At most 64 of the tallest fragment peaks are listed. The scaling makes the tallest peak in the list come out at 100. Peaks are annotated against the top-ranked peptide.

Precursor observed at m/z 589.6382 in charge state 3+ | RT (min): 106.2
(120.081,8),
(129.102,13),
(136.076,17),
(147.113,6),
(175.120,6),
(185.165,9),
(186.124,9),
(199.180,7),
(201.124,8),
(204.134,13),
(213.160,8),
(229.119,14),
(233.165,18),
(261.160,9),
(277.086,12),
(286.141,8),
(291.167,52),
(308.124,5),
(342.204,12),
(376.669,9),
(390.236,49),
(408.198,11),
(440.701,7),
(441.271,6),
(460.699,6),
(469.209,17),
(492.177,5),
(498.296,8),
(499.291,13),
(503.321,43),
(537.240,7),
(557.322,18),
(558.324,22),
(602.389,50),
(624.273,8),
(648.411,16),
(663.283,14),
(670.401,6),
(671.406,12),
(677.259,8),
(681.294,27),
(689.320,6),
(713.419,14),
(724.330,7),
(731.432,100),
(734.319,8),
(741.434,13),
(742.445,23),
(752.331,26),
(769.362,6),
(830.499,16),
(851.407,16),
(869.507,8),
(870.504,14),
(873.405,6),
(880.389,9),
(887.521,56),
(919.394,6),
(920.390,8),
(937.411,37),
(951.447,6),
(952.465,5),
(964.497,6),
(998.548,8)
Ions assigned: 147.113 [y1 +K], 204.134 [y2 +G], 291.167 [y3 +S], 390.236 [y4 +V], 503.321 [y5 +I], 602.389 [y6 +V], 731.432 [y7 +E], 830.499 [y8 +V], 887.521 [y9 +G], 261.160 [b2 +FI], 408.198 [b3 +M(+15.99)], 537.240 [b4 +E], 624.273 [b5 +S], 681.294 [b6 +G], 752.331 [b7 +A], 880.389 [b8 +Q], 937.411 [b9 +G], 129.102 [y1-H2O], 186.124 [y2-H2O], 713.419 [y7-H2O], 869.507 [y9-H2O], 870.504 [y9-NH3], 998.548 [y10-NH3], 499.291 [y10-H2O^2], 663.283 [b6-H2O], 734.319 [b7-H2O], 919.394 [b9-H2O], 920.390 [b9-NH3], 233.165 [a2], 724.330 [a7], 185.165 [internal VI-CO], 201.124 [internal VE-CO], 213.160 [internal VI], 229.119 [internal VE], 277.086 [internal M(+15.99)E], 286.141 [internal GVE], 342.204 [internal EVI], 441.271 [internal VEVI], 120.081 [F immonium]
Call: FIM(+15.99)ESGAQGVEVIVSGK - almost certain
Precursor error: +0.4 ppm
Explained intensity: 74%
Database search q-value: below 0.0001
Protein's organism: Caenorhabditis elegans
Neutral mass: 1765.893 Da
Order taken from the database: F1-I2

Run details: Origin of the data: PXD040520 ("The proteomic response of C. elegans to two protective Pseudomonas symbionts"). Sample origin: Caenorhabditis elegans. Sample conditions: material: whole body; genotype: wild type; treatment: Escherichia coli OP50 (control); time: 12 h post L4 (young adult); medium: peptone-free medium plates. The protein sample was treated with trypsin for digestion. Data were collected with HCD fragmentation on Orbitrap Fusion Lumos.